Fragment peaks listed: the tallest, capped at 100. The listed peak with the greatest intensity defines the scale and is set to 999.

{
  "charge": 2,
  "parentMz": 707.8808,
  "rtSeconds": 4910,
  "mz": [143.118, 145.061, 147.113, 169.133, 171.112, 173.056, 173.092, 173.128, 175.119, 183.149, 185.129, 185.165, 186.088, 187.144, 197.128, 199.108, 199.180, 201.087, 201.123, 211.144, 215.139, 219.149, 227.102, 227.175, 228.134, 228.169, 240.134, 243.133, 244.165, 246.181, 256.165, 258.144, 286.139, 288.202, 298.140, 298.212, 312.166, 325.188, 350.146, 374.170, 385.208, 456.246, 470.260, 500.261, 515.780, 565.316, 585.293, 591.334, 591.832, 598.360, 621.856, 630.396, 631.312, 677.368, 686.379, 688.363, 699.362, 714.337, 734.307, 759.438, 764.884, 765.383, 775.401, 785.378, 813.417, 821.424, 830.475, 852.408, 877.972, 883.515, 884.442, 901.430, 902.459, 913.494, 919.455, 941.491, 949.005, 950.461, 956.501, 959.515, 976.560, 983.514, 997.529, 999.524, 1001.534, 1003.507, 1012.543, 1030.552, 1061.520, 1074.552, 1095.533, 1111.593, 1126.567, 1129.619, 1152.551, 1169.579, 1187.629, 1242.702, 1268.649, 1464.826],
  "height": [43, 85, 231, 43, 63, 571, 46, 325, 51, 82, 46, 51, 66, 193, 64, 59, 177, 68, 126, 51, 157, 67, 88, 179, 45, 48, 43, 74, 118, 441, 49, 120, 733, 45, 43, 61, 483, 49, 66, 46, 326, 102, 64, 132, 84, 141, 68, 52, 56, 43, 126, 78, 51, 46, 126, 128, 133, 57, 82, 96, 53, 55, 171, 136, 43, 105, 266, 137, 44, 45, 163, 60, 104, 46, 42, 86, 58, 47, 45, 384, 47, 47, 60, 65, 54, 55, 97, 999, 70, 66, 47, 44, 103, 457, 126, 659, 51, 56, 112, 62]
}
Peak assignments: 143.118: VA-CO internal; 145.061: a1; 147.113: y1; 171.112: VA internal; 173.056: b1; 173.092: AE-CO internal; 201.087: AE internal; 228.169: y2-H2O; 246.181: y2; 258.144: a2; 286.139: b2; 385.208: b3; 456.246: b4; 515.780: y9^2; 565.316: y10^2; 585.293: b5; 621.856: y11^2; 630.396: y5; 699.362: precursor-NH3^2; 759.438: y6; 830.475: y7; 959.515: y8; 1012.543: y9-H2O; 1030.552: y9; 1129.619: y10; 1152.551: b10-NH3; 1169.579: b10; 1242.702: y11; 1268.649: b11
Leading candidate: [Carbamyl]-EIVAEAERLDVK
Assignment confidence: 0.99
Protein: Eukaryotic translation initiation factor 5 (EIF5, P55010)
Location: 262-273
Neutral mass: 1413.747 Da

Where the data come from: Material from Homo sapiens was analysed. The peptides result from digestion with trypsin. Precursors were fragmented using HCD.